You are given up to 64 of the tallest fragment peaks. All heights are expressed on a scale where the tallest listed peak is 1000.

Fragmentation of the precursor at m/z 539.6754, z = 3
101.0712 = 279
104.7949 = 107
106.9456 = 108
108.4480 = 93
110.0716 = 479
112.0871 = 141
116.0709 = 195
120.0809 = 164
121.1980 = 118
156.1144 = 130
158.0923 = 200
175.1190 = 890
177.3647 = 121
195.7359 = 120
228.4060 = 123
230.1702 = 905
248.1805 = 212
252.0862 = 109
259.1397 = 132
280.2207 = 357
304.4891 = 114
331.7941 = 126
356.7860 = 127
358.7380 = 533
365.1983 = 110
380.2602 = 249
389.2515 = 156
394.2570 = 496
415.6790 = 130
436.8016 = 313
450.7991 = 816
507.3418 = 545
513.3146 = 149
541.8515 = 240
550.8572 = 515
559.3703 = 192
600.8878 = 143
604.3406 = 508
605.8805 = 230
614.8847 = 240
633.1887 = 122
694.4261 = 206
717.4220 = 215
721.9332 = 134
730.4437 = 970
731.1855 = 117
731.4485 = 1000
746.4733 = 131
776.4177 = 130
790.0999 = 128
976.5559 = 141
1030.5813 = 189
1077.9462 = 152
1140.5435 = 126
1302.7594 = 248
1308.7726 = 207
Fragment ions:
230.1702	cleaved tag
175.1190	y1
450.7991	b4^2+
507.3418	b5^2+
358.7380	b2^2+
550.8572	b6^2+
604.3406	y5
394.2570	b3^2+
101.0712	imm(Q)
541.8515	b6-H2O^2+
614.8847	b7^2+
605.8805	b7-H2O^2+
717.4220	y6
158.0923	y1-NH3
1030.5813	y9
389.2515	y3
112.0871	imm(R-NH3)
259.1397	y2-NH3
Top candidate: [TMT6plex]-K[TMT6plex]EALISQLTR - confident
Molecular formula: C66[13C]8H131N17[15N]2O20
Theoretical neutral mass: 1616.0027 Da
Error: +1.0 ppm
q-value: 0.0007
Observed mass: 1616.004 Da
Specificity: one end was not made by the enzyme
Residues whose order the peaks leave open: L8-T9

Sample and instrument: The sample is from Oryctolagus cuniculus. Sample details: strain: New Zealand White; material: left ventricular myocardium; tmt channels: daunorubicin-treated and saline control, 3 animals each. Digested with trypsin. The peptide ions were fragmented by HCD; the mass spectrometer was Q Exactive.